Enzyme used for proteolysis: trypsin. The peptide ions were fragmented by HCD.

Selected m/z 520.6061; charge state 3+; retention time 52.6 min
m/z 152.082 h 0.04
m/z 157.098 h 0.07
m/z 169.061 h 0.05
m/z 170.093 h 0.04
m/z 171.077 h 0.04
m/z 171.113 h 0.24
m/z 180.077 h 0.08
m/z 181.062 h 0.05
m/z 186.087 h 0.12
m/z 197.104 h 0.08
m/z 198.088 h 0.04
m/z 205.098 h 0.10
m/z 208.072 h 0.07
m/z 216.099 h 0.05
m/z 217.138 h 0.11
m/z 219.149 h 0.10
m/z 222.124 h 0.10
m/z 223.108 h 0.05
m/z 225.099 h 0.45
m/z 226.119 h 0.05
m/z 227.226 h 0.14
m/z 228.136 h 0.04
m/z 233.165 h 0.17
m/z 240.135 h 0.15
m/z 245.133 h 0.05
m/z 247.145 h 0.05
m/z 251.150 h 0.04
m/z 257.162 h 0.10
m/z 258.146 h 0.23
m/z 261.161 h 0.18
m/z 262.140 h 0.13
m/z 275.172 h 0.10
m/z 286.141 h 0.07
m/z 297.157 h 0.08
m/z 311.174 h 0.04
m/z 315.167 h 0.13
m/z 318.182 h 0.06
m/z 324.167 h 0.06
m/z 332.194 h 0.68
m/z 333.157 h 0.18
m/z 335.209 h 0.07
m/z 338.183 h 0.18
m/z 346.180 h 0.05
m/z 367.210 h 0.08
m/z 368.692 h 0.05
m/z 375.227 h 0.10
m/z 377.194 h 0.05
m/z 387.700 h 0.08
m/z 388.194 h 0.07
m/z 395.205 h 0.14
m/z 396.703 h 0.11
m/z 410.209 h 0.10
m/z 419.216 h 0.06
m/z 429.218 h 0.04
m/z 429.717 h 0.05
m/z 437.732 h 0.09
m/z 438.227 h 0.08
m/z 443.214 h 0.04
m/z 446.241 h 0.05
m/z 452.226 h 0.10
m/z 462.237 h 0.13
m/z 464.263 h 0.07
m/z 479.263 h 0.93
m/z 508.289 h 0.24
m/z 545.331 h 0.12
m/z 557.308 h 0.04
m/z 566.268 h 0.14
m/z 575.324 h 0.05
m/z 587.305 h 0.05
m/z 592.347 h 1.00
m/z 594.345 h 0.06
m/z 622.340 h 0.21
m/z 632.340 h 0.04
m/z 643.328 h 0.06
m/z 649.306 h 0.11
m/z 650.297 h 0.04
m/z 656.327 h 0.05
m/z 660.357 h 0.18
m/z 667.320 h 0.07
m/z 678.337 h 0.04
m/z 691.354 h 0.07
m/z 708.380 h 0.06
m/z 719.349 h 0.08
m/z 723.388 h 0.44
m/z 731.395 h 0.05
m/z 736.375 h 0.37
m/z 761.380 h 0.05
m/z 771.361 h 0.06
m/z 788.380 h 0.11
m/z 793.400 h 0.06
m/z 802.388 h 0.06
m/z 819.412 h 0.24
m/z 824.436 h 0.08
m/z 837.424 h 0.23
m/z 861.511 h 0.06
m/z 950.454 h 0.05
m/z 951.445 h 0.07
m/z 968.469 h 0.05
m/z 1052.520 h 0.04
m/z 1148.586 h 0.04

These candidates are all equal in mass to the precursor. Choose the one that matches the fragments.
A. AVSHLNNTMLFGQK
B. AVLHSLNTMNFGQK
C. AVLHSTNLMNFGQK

Candidate A.

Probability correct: 0.99
Marked peaks: 275.17: y2, 332.19: y3, 479.26: y4, 240.14: y4++, 592.35: y5, 723.39: y6, 824.44: y7, 1052.52: y9, 171.11: b2, 258.15: b3, 395.21: b4, 508.29: b5, 736.38: b7, 368.69: b7++, 837.42: b8, 419.22: b8++, 968.47: b9, 643.33: b12++, 257.16: y2-H2O, 315.17: y3-NH3, 462.24: y4-NH3, 575.32: y5-NH3, 1148.59: y10-NH3, 377.19: b4-H2O, 719.35: b7-NH3, 819.41: b8-H2O, 410.21: b8-H2O++, 950.45: b9-H2O, 951.45: b9-NH3, 367.21: a4, 708.38: a7, 186.09: int. GQ, 197.10: int. SH-CO, 198.09: int. NT-H2O, 205.10: int. FG, 216.10: int. NT, 217.14: int. ML-CO, 225.10: int. SH, 228.14: int. LN, 233.17: int. LF-CO, 245.13: int. ML, 251.15: int. HL, 261.16: int. LF, 318.18: int. LFG, 324.17: int. VSH, 333.16: int. FGQ, 338.18: int. SHL, 346.18: int. TML, 446.24: int. LFGQ, 452.23: int. SHLN